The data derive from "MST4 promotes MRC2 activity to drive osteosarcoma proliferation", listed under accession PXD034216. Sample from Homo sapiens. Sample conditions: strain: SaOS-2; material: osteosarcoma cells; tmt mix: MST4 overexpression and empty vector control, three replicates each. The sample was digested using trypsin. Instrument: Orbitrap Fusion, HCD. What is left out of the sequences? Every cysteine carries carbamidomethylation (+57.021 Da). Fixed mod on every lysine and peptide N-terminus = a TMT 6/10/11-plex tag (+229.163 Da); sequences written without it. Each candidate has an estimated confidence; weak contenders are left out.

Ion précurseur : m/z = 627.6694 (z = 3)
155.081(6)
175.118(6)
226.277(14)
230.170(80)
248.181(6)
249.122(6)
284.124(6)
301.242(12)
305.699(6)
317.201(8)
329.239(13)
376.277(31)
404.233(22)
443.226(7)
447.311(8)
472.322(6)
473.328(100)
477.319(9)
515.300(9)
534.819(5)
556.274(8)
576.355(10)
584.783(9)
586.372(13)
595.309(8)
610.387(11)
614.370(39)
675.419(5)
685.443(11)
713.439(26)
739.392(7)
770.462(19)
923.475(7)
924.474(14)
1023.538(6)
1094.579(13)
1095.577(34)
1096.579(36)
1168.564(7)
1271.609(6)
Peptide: SSPLVGPECDHPK
Posterior probability: 99%
Mods: only the fixed ones; Calculated monoisotopic mass: 1879.9868 Da; Precursor mass error: -0.2 ppm; Backbone bonds with an ion: 9 of 12; Neutral mass: 1879.986 Da; Termini: one end was not made by the enzyme
Annotated peaks: internal GP 155.081; cleaved tag 230.170; internal GPE 284.124; y3++ 305.699; b1+ 317.201; y1+ 376.277; b2+ 404.233; y5++ 443.226; y2+ 473.328; y7++ 556.274; y8++ 584.783; a4+ 586.372; y3+ 610.387; b4+ 614.370; a5+ 685.443; b5+ 713.439; y11++ 739.392; b6+ 770.462; y8+ 1168.564; b10+ 1271.609